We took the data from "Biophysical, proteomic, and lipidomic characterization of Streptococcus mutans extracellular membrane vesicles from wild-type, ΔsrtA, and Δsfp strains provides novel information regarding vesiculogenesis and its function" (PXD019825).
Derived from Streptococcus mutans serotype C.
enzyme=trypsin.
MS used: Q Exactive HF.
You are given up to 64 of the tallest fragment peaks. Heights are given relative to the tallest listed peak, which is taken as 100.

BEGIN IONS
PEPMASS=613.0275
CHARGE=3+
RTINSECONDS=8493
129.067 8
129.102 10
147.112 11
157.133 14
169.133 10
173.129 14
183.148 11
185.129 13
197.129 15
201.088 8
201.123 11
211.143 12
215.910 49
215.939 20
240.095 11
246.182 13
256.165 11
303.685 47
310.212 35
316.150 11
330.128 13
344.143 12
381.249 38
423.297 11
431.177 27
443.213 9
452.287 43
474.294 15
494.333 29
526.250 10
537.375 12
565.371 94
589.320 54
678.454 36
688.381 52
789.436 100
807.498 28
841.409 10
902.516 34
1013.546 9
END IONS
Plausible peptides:
1) LPVLAALEQLTVDDLVK [almost certain]
Modified residues: none | Elemental formula: C84H145N19O26 | Precursor error: -0.1 ppm | Matched intensity: 83% | Backbone bonds with an ion: 14 of 16 | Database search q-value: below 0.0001 | Source protein: ATP-dependent Clp protease ATP-binding subunit ClpX (clpX, Q8DUI0) | Precursor neutral mass: 1836.061 Da | Residues the ladder does not order: L1-P2, D14-L15
Peak assignments: 147.112 y_1 | 246.182 y_2 | 474.294 y_4 | 589.320 y_5 | 688.381 y_6 | 789.436 y_7 | 902.516 y_8 | 211.143 b_2 | 310.212 b_3 | 423.297 b_4 | 494.333 b_5 | 565.371 b_6 | 678.454 b_7 | 807.498 b_8 | 129.102 y_1-H2O | 1013.546 y_9-NH3 | 183.148 a_2 | 537.375 a_6 | 157.133 LA-CO internal | 169.133 PV-CO internal | 173.129 TV-CO internal | 185.129 LA internal | 197.129 PV internal | 201.123 TV internal | 256.165 LAA internal | 316.150 TVD internal | 330.128 VDD internal | 344.143 DDL internal | 381.249 PVLA internal | 431.177 TVDD internal | 443.213 VDDL internal | 452.287 PVLAA internal